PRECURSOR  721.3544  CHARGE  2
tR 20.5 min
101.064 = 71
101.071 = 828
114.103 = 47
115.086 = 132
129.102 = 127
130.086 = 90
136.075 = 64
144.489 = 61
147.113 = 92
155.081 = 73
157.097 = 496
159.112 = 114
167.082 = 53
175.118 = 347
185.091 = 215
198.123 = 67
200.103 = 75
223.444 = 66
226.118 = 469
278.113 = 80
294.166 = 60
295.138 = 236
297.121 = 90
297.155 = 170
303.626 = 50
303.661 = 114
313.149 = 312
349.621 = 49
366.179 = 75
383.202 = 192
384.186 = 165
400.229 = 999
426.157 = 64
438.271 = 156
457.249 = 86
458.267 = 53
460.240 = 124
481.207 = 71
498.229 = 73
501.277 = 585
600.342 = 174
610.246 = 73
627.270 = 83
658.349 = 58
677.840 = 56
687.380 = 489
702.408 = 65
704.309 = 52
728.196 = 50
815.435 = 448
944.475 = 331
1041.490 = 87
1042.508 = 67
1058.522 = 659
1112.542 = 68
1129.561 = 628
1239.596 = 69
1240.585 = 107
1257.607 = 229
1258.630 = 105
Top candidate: SPQANEQSVTPQR (confident, 99%)
Chemical formula: C58H96N20O23 | Calculated mass: 1440.6957 Da | Mass error: -1.0 ppm | Intensity explained: 80% | Protein's organism: Homo sapiens | Termini: one end was not made by the enzyme
Marked peaks:
y1: 175.118
y3: 400.229
y4: 501.277
y5: 600.342
y6: 687.380
y7: 815.435
y8: 944.475
y9: 1058.522
y10: 1129.561
y11: 1257.607
y12^2+: 677.840
b2: 185.091
b3: 313.149
b4: 384.186
b5: 498.229
b6: 627.270
y3-17: 383.202
y9-17: 1041.490
y10-17: 1112.542
y11-18: 1239.596
y11-17: 1240.585
b2-18: 167.082
b3-18: 295.138
b4-18: 366.179
b5-17: 481.207
b6-17: 610.246
a2: 157.097
internal PQ-28: 198.123
internal QA: 200.103
internal PQ: 226.118
internal PQA: 297.155
Q immonium: 101.071

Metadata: Species in the dataset: Caenorhabditis elegans and Homo sapiens. The sample was digested using trypsin. Instrument: Q Exactive HF; fragmentation: HCD.